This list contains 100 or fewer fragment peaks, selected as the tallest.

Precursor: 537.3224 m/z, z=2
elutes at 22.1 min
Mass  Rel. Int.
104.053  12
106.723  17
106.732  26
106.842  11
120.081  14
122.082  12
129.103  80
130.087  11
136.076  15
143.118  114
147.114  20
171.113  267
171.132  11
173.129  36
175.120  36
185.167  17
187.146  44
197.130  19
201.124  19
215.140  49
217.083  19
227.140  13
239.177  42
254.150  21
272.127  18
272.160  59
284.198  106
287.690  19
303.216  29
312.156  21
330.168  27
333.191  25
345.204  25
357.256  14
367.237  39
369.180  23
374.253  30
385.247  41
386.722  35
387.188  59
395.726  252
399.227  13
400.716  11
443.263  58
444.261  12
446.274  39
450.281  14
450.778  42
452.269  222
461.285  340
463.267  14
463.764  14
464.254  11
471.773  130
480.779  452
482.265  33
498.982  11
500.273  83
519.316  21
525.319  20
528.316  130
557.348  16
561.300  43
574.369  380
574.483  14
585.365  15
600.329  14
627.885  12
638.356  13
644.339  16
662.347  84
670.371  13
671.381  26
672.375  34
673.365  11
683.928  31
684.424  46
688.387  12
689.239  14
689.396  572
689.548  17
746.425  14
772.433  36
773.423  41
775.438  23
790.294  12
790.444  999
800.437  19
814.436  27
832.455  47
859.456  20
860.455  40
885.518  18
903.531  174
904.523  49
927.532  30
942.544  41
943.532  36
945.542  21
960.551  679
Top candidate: IGLTDISARK, 0.99
PTMs: none
Formula: C46H84N14O15
Monoisotopic mass: 1072.6241 Da
Matched intensity: 84%
Backbone bonds with an ion: 9 of 9
From protein: Uncharacterized conserved protein, DUF169 family (SAMN02745219_02339, A0A1M6IIP1)
Cleavage: one end was not made by the enzyme
Residues the ladder does not order: none
Peaks accounted for:
129.103  y(1)-H2O
130.087  y(1)-NH3
143.118  a(2)
147.114  y(1)
171.113  b(2)
173.129  internal IS-CO
187.146  internal LT-CO
197.130  internal LT-H2O
201.124  internal IS
215.140  internal LT
217.083  internal TD
254.150  internal GLT-H2O
272.160  internal GLT
284.198  b(3)
287.690  y(5)++
303.216  y(2)
312.156  internal LTD-H2O
330.168  internal LTD
345.204  y(6)++
367.237  b(4)-H2O
374.253  y(3)
385.247  b(4)
386.722  y(7)-H2O++
387.188  internal GLTD
395.726  y(7)++
443.263  y(8)-H2O++
444.261  y(4)-NH3
452.269  y(8)++
461.285  y(4)
471.773  y(9)-H2O++
480.779  y(9)++
482.265  b(5)-H2O
500.273  b(5)
528.316  p-H2O++
557.348  y(5)-NH3
574.369  y(5)
671.381  y(6)-H2O
672.375  y(6)-NH3
689.396  y(6)
772.433  y(7)-H2O
773.423  y(7)-NH3
790.444  y(7)
885.518  y(8)-H2O
903.531  y(8)
927.532  b(9)
942.544  y(9)-H2O
943.532  y(9)-NH3
960.551  y(9)

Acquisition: Species of origin: Desulfofundulus sp. TPOSR. The sample: strain: TPOSR (DSM 110707); genome: GCF_011393055.1; material: cells; treatment: lactate (20 mM) as electron donor; time: mid-exponential phase. The protein sample was treated with trypsin for digestion. MS2 spectra: HCD, acquired on Orbitrap Exploris 480.